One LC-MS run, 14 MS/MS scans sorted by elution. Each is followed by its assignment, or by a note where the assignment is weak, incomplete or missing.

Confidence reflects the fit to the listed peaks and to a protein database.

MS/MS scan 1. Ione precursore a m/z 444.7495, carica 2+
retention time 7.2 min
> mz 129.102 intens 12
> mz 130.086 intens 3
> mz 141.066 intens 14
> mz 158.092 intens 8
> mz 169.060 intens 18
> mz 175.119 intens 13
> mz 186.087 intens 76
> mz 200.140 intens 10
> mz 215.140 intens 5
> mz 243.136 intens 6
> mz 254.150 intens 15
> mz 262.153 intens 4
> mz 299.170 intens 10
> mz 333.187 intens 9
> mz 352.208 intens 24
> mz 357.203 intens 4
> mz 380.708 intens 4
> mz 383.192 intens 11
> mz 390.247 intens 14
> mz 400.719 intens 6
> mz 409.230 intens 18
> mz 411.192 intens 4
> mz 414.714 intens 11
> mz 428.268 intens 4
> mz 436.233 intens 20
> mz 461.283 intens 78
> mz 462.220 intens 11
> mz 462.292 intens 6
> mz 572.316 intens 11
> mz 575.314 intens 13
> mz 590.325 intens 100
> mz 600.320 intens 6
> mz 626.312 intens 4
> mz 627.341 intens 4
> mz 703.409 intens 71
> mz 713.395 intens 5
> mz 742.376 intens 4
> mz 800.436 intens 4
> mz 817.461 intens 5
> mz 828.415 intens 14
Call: ANLEASRK
Probability: 99%
Assigned peaks: 390.247 = y3; 461.283 = y4; 590.325 = y5; 703.409 = y6; 352.208 = y6^2; 409.230 = y7^2; 186.087 = b2; 299.170 = b3; 742.376 = b7; 129.102 = y1-18; 130.086 = y1-17; 572.316 = y5-18; 400.719 = y7-17^2; 169.060 = b2-17; 158.092 = a2; 436.233 = parent-17^2; 215.140 = int. LE-28; 243.136 = int. LE

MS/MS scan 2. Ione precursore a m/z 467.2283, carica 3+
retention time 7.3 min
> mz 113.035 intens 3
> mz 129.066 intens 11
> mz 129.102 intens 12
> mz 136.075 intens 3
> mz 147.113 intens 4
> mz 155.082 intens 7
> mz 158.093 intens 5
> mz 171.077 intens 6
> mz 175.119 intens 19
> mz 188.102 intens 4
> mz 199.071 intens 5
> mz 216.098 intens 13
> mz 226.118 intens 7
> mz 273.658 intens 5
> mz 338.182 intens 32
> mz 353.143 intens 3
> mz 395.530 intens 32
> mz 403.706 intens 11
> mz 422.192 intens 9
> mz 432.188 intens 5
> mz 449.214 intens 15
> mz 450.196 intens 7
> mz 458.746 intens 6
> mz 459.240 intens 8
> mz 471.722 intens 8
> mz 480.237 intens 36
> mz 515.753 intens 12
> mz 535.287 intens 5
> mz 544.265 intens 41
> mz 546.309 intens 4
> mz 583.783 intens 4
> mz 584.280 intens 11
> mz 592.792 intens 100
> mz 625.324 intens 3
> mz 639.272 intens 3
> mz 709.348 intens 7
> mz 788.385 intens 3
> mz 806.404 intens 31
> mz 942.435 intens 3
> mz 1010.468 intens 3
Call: TNPGAPNSDNTRR
Probability: 99%
Assigned peaks: 175.119 = y1; 546.309 = y4; 273.658 = y4^2; 480.237 = y8^2; 515.753 = y9^2; 544.265 = y10^2; 592.792 = y11^2; 395.530 = y11^3; 216.098 = b2; 158.093 = y1-17; 942.435 = y8-17; 471.722 = y8-17^2; 583.783 = y11-18^2; 584.280 = y11-17^2; 199.071 = b2-17; 353.143 = b4-17; 188.102 = a2; 129.066 = int. GA; 155.082 = int. PG; 226.118 = int. PGA

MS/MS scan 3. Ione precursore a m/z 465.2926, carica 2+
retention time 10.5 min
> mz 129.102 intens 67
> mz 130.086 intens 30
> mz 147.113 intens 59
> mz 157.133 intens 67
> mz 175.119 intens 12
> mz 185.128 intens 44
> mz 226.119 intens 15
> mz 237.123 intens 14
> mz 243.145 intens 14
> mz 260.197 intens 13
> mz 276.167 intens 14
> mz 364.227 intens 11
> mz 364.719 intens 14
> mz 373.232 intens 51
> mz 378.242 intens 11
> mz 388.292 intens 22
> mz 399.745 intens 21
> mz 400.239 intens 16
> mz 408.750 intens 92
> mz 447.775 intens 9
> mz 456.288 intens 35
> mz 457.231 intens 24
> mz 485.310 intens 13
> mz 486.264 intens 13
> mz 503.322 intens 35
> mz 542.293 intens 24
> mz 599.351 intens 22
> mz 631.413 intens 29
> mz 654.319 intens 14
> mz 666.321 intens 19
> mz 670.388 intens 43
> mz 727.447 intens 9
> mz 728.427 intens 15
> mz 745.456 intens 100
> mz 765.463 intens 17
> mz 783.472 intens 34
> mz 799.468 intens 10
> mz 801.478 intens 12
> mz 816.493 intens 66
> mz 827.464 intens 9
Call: not identified

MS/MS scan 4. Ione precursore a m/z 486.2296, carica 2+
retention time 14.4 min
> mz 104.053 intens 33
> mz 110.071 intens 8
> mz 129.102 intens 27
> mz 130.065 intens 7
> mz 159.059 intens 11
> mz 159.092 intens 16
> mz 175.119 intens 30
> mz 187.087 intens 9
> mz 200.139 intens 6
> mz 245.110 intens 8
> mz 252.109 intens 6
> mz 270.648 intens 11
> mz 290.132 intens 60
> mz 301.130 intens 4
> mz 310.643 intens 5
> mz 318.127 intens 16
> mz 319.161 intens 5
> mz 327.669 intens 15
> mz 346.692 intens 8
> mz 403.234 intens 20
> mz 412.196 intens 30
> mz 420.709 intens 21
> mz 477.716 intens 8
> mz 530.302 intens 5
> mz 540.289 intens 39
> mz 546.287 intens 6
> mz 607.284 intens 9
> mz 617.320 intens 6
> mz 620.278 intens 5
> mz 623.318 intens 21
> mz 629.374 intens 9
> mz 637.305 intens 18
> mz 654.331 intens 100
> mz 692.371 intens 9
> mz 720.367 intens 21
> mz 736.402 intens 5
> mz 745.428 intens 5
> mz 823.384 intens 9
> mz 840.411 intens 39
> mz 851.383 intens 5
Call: MWNHLDR
Probability: 99%
Assigned peaks: 175.119 = y1; 403.234 = y3; 540.289 = y4; 270.648 = y4^2; 654.331 = y5; 327.669 = y5^2; 840.411 = y6; 420.709 = y6^2; 318.127 = b2; 637.305 = y5-17; 823.384 = y6-17; 412.196 = y6-17^2; 290.132 = a2; 477.716 = parent-17^2; 252.109 = int. NH; 301.130 = int. WN; 104.053 = Imm-M; 110.071 = Imm-H; 159.092 = Imm-W

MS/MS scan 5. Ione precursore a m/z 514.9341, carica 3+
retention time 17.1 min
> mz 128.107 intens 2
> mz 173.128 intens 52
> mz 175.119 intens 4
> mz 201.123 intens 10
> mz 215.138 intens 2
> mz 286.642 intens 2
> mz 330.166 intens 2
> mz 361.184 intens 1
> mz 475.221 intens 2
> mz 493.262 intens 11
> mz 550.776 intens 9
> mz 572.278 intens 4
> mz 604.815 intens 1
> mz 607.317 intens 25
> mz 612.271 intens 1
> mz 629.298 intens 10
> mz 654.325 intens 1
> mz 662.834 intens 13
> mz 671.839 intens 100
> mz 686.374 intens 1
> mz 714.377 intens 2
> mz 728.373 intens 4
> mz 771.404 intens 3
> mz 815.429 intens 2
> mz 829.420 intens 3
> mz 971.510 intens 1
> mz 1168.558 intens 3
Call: SIELDRTVGPNGER
Probability: 99%
Assigned peaks: 175.119 = y1; 361.184 = y3; 475.221 = y4; 572.278 = y5; 286.642 = y5^2; 629.298 = y6; 728.373 = y7; 829.420 = y8; 493.262 = y9^2; 550.776 = y10^2; 607.317 = y11^2; 671.839 = y12^2; 201.123 = b2; 330.166 = b3; 714.377 = b6; 815.429 = b7; 971.510 = b9; 612.271 = y6-17; 662.834 = y12-18^2; 173.128 = a2

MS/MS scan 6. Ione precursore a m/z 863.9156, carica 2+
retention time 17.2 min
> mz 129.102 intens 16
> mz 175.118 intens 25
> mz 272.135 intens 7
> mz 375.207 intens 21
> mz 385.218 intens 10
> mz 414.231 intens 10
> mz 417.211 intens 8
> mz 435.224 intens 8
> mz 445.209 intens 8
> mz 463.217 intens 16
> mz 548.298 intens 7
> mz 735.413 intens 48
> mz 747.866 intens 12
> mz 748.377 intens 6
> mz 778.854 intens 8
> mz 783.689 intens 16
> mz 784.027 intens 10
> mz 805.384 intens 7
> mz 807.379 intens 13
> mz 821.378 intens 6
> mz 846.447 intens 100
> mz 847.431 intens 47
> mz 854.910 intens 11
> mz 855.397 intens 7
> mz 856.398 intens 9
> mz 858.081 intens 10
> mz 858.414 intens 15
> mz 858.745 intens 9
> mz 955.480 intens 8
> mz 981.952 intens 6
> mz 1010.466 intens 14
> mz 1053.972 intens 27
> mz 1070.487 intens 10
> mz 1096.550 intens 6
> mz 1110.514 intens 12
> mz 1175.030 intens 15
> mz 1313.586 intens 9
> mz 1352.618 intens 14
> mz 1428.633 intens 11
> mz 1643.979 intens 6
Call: LGKDGWDVSHQEPMK
Probability: 99%
Assigned peaks: 375.207 = y3; 856.398 = y7; 955.480 = y8; 1070.487 = y9; 1313.586 = y11; 1428.633 = y12; 778.854 = y13^2; 807.379 = y14^2; 414.231 = b4; 1352.618 = b12; 129.102 = y1-18; 854.910 = parent-18^2; 855.397 = parent-17^2

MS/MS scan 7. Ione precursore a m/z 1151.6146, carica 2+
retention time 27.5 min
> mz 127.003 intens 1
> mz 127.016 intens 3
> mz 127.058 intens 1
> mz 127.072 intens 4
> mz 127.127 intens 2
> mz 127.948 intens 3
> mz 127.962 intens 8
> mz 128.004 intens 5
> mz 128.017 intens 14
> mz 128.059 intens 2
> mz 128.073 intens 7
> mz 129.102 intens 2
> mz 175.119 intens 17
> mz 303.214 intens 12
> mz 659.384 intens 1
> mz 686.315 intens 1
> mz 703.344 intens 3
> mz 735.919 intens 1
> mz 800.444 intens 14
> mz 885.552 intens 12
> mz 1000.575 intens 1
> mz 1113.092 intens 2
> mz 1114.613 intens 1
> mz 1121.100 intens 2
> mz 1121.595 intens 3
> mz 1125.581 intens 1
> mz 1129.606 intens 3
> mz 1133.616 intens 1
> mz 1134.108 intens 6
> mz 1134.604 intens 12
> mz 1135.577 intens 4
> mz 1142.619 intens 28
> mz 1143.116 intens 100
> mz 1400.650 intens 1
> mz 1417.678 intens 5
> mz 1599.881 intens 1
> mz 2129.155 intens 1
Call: QMKVTDETVRNDLINLEKR
Probability: 90%
Assigned peaks: 175.119 = y1; 303.214 = y2; 659.384 = y5; 885.552 = y7; 1000.575 = y8; 1114.613 = y9; 735.919 = y12^2; 1599.881 = y13; 800.444 = y13^2; 703.344 = b6; 1417.678 = b12; 686.315 = b6-17; 1400.650 = b12-17

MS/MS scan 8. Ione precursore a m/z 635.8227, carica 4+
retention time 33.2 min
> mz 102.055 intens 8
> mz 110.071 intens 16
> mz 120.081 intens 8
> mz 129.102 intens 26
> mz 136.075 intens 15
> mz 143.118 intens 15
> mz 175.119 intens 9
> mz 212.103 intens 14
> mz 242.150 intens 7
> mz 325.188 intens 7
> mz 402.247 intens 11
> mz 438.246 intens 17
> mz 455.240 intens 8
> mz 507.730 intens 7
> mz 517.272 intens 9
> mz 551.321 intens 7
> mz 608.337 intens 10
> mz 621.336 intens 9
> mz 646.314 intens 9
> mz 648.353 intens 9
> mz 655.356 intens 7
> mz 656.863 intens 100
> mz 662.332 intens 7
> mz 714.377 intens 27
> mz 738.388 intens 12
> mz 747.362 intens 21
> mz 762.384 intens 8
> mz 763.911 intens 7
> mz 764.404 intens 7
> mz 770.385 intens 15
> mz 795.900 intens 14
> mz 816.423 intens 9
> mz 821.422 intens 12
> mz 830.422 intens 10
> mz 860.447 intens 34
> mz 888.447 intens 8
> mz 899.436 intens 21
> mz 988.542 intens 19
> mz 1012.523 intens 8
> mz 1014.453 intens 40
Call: GLFHSLDEDVDPNLKLTEDLNR
Probability: 99%
Assigned peaks: 175.119 = y1; 402.247 = y3; 517.272 = y4; 646.314 = y5; 747.362 = y6; 860.447 = y7; 988.542 = y8; 551.321 = y9^2; 608.337 = y10^2; 656.863 = y11^2; 438.246 = y11^3; 714.377 = y12^2; 763.911 = y13^2; 821.422 = y14^2; 455.240 = b4; 655.356 = b6; 770.385 = b7; 899.436 = b8; 1014.453 = b9; 507.730 = b9^2; 648.353 = y11-17^2; 888.447 = b16-18^2; 143.118 = a2; 212.103 = int. PN; 325.188 = int. PNL; 102.055 = Imm-E; 110.071 = Imm-H; 120.081 = Imm-F

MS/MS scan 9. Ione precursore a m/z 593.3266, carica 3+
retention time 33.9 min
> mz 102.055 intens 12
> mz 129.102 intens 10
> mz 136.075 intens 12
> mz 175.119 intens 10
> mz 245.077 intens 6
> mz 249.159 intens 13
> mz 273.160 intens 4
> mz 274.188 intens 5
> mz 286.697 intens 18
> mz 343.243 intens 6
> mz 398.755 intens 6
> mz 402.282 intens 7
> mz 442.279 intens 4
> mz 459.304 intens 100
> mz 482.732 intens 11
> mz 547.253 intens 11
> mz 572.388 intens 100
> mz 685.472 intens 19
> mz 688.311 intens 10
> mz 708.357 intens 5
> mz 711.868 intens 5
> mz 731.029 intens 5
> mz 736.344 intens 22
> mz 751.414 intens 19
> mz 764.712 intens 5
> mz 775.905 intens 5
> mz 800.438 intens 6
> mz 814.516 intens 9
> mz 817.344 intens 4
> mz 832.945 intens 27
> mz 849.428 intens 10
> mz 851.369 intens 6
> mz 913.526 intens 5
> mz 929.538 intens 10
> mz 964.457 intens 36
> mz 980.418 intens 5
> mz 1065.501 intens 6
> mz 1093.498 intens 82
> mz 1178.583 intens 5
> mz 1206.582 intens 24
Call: LYCRAEIDEILGKVR
Probability: 99%
Assigned peaks: 175.119 = y1; 274.188 = y2; 402.282 = y3; 459.304 = y4; 572.388 = y5; 286.697 = y5^2; 685.472 = y6; 343.243 = y6^2; 814.516 = y7; 929.538 = y8; 751.414 = y13^2; 832.945 = y14^2; 736.344 = b6; 849.428 = b7; 964.457 = b8; 482.732 = b8^2; 1093.498 = b9; 547.253 = b9^2; 1206.582 = b10; 442.279 = y4-17; 398.755 = y7-18^2; 249.159 = a2; 1065.501 = a9; 1178.583 = a10; 245.077 = int. DE; 102.055 = Imm-E; 136.075 = Imm-Y

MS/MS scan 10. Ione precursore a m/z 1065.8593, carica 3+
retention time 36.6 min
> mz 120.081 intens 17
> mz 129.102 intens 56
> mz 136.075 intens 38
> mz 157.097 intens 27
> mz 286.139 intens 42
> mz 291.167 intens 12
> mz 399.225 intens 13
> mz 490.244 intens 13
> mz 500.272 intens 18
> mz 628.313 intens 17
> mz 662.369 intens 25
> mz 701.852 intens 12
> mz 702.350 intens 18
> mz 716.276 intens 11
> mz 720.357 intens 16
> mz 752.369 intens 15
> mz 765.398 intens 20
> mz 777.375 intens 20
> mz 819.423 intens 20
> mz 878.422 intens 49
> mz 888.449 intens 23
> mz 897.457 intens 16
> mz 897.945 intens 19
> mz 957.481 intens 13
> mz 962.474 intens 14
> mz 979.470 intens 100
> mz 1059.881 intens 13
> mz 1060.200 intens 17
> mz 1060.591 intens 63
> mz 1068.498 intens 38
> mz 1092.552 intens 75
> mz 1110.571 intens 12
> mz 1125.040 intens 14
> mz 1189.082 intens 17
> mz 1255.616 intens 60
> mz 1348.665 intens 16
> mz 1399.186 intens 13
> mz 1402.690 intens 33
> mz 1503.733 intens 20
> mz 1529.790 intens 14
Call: GVELTGYVKIPEDGAYTFYLTTDENKGSK
Probability: 99%
Assigned peaks: 291.167 = y3; 777.375 = y7; 878.422 = y8; 979.470 = y9; 490.244 = y9^2; 1092.552 = y10; 1255.616 = y11; 628.313 = y11^2; 1402.690 = y12; 701.852 = y12^2; 1503.733 = y13; 752.369 = y13^2; 1068.498 = y19^2; 1125.040 = y20^2; 1189.082 = y21^2; 1348.665 = y24^2; 1399.186 = y25^2; 157.097 = b2; 286.139 = b3; 399.225 = b4; 500.272 = b5; 720.357 = b7; 819.423 = b8; 1060.591 = b10; 1529.790 = b15; 765.398 = b15^2; 897.457 = b17^2; 702.350 = b7-18; 888.449 = b17-18^2; 962.474 = b18-17^2; 129.102 = a2; 1060.200 = parent-17^3; 120.081 = Imm-F; 136.075 = Imm-Y

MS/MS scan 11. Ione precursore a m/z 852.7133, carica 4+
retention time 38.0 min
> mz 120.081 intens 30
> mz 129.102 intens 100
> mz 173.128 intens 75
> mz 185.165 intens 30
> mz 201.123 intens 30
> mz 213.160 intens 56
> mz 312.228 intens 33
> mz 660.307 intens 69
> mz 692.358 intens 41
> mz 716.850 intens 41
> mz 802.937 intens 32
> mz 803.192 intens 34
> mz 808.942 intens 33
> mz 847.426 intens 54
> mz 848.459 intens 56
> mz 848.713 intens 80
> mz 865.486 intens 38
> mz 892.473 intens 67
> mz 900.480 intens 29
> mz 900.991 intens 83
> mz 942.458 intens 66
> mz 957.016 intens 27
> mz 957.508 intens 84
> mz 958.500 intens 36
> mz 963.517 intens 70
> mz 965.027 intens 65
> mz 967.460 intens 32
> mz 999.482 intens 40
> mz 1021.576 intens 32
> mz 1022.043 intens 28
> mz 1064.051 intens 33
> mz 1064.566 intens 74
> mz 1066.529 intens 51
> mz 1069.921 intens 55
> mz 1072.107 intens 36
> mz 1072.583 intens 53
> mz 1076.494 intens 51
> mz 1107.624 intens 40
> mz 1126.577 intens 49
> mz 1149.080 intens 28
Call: SLGSSNHANVVKATLQALASLRTSDQVLADRGK
Probability: 90%
Assigned peaks: 808.942 = y15^2; 865.486 = y16^2; 900.991 = y17^2; 965.027 = y18^2; 1021.576 = y19^2; 1072.107 = y20^2; 1107.624 = y21^2; 1069.921 = y31^3; 201.123 = b2; 967.460 = b10; 1066.529 = b11; 129.102 = y1-18; 892.473 = y17-17^2; 173.128 = a2; 848.459 = parent-17^4; 848.713 = parent-17^4+i
Another precursor seems to contribute: SSSPAMRDMLKDLYASISESKNK/3 at m/z 853.43, with 692.358 = y6; 963.517 = y9; 1076.494 = b10; 1126.577 = y10

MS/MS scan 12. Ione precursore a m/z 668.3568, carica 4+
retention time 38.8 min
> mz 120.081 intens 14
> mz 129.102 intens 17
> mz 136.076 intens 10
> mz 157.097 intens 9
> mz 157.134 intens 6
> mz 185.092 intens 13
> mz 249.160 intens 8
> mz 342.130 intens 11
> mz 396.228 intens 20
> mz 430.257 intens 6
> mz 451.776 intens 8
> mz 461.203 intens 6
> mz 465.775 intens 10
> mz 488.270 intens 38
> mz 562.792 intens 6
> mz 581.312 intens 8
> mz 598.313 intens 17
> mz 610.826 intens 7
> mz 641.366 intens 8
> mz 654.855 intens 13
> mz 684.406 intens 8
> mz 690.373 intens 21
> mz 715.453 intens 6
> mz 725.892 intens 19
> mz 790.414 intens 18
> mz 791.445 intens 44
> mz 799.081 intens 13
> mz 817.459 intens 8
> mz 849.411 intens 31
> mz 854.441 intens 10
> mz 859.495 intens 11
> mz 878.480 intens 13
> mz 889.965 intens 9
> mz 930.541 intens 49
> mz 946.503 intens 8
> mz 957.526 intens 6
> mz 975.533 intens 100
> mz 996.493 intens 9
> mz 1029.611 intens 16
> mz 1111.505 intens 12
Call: APFNLHVLAQEAALAALEDREHVR
Probability: 90%
Assigned peaks: 562.792 = y9^2; 598.313 = y10^2; 654.855 = y11^2; 690.373 = y12^2; 725.892 = y13^2; 790.414 = y14^2; 854.441 = y15^2; 889.965 = y16^2; 946.503 = y17^2; 610.826 = b11^2; 120.081 = Imm-F
Another precursor seems to contribute: VFKVQISGAVPSPLFVMGK/3 at m/z 668.72, with 581.312 = y5; 715.453 = b6; 791.445 = y7; 878.480 = y8; 930.541 = b9; 975.533 = y9; 1029.611 = b10

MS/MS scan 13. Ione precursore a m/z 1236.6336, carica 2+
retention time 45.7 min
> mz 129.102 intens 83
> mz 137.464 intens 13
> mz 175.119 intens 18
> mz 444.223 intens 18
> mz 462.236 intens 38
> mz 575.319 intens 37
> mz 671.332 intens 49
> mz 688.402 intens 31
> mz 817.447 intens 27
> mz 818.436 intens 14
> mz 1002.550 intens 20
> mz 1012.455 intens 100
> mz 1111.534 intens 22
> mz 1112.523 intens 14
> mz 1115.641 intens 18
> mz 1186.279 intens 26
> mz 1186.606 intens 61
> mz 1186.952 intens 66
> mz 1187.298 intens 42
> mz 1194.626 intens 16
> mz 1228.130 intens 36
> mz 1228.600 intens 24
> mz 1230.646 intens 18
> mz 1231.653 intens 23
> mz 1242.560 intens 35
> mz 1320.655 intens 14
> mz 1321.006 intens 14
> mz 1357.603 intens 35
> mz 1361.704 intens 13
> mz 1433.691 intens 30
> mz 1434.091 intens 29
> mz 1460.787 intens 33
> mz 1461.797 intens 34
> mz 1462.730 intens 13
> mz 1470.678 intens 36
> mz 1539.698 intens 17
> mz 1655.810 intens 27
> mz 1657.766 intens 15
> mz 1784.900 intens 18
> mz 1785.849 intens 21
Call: GFKEILEGKLDMVPEDAFFMR
Probability: 90%
Assigned peaks: 175.119 = y1; 671.332 = y5; 1012.455 = y8; 1111.534 = y9; 1242.560 = y10; 1357.603 = y11; 1470.678 = y12; 1655.810 = y14; 462.236 = b4; 575.319 = b5; 688.402 = b6; 817.447 = b7; 1002.550 = b9; 1115.641 = b10; 1361.704 = b12; 1460.787 = b13; 444.223 = b4-18; 1784.900 = b16-17; 1461.797 = b13+i

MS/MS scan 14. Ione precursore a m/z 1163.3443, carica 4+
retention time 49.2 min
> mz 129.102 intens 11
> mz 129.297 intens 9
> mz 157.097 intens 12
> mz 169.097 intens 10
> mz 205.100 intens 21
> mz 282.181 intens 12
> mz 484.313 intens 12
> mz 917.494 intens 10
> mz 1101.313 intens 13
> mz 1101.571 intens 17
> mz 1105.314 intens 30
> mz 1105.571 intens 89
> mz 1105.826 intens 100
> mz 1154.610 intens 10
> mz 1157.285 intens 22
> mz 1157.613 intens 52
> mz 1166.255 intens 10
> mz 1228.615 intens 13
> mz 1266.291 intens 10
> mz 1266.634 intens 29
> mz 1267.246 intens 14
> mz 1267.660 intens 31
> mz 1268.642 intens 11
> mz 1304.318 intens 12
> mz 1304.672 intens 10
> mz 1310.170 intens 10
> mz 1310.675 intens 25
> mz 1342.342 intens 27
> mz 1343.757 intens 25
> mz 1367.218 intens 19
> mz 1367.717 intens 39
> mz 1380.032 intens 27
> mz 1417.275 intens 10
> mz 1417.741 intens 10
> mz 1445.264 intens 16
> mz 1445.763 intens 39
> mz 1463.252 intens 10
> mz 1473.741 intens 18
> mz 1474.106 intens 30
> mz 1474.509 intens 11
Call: TMPAILNLNWGAWEKPLVDQIKLPAEMWERNEGTNEEAKK
Probability: 60%
Competing matches: something unlisted 40%
Assigned peaks: 1463.252 = y25^2; 1166.255 = y30^3; 1266.291 = y32^3; 1105.314 = y38^4; 1154.610 = b10; 129.102 = y1-18; 205.100 = a2; 1105.571 = y38^4+i; 1105.826 = y38^4+2i; 1266.634 = y32^3+i

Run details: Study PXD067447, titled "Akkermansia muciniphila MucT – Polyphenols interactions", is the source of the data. The analysed material came from Akkermansia muciniphila ATCC BAA-835. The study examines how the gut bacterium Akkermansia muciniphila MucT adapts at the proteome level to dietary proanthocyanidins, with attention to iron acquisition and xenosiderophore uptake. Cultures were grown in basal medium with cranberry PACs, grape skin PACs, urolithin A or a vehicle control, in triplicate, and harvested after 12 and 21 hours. Recorded for this sample: strain: MucT (ATCC BAA-835); material: cells; medium: basal medium; treatment: vehicle control; time: 21 h. Enzyme used for proteolysis: trypsin. Mass spectrometer Orbitrap Exploris 480, fragmentation HCD.